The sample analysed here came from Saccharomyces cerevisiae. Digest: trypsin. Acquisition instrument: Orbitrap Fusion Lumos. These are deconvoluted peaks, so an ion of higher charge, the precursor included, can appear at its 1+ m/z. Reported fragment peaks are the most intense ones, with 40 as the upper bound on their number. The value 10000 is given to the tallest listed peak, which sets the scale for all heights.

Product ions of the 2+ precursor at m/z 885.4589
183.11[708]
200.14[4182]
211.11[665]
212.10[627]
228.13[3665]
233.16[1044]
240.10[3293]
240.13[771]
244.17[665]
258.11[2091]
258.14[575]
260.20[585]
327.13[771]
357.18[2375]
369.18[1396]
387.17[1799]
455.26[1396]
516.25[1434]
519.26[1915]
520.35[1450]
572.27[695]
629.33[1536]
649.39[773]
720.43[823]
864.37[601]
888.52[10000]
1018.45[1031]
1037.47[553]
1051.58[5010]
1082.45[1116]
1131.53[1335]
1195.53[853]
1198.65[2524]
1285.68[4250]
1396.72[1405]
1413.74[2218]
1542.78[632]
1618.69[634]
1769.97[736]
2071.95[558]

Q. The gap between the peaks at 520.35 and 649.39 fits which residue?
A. The step is 129.04; glutamate (E) has residue mass 129.04 and matches it.

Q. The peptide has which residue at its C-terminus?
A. K = lysine.

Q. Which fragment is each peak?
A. y2 +LK at 260.20, y4 +FI at 520.35, y5 +E at 649.39, y6 +A at 720.43, y8 +PA at 888.52, y9 +Y at 1051.58, y10 +F at 1198.65, y11 +S at 1285.68, y12 +Q at 1413.74, y13 +E at 1542.78, b2 +NL at 228.13, b3 +E at 357.18, b5 +QS at 572.27, y12-NH3 at 1396.72, b2-NH3 at 211.11, a2 at 200.14, internal EQ-H2O at 240.10, internal PAA at 240.13, internal EQ at 258.11, internal PAAE at 369.18, internal PAAEF at 516.25, internal PAAEFI at 629.33

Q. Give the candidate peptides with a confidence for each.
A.
- NLEQSFYPAAEFILK, 99%

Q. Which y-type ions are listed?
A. y2, y4, y5, y6, y8, y9, y10, y11, y12 and y13.

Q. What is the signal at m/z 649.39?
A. At m/z 649.39: y5, corresponding to the last 5 residues (EFILK), charge 1+.

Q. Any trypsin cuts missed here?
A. Missed sites: 0.

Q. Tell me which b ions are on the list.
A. b2, b3 and b5.